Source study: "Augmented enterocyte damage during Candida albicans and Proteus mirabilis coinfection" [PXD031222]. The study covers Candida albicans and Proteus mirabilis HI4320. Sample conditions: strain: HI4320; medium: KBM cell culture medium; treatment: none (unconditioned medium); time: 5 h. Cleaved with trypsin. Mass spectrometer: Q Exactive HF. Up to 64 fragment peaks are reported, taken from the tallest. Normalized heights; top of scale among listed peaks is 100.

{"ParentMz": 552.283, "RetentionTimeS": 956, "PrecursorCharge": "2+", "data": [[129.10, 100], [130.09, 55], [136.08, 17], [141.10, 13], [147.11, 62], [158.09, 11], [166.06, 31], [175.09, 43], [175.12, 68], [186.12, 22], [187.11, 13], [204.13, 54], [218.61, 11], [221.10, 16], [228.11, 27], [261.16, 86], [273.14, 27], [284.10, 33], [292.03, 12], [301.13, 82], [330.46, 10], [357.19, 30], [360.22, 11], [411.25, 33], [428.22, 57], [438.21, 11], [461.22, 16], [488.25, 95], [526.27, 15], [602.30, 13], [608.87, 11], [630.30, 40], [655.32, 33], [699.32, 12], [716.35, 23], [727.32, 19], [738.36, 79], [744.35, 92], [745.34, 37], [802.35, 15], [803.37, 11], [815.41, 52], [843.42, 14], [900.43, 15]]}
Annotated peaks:
| m/z | ion |
|---|---|
| 147.11 | y(1) |
| 204.13 | y(2) |
| 261.16 | y(3) |
| 360.22 | y(4) |
| 357.19 | b(3) |
| 428.22 | b(4) |
| 630.30 | b(5) |
| 744.35 | b(6) |
| 843.42 | b(7) |
| 900.43 | b(8) |
| 129.10 | y(1)-18 |
| 130.09 | y(1)-17 |
| 186.12 | y(2)-18 |
| 187.11 | y(2)-17 |
| 727.32 | b(6)-17 |
| 716.35 | a(6) |
Best hit: RAEAW[Oxidation]NVGGK
Confidence: strong
Close rivals: nothing close
PTMs: oxidation on W5; Elemental formula: C47H74N16O15; Matched intensity: 45%; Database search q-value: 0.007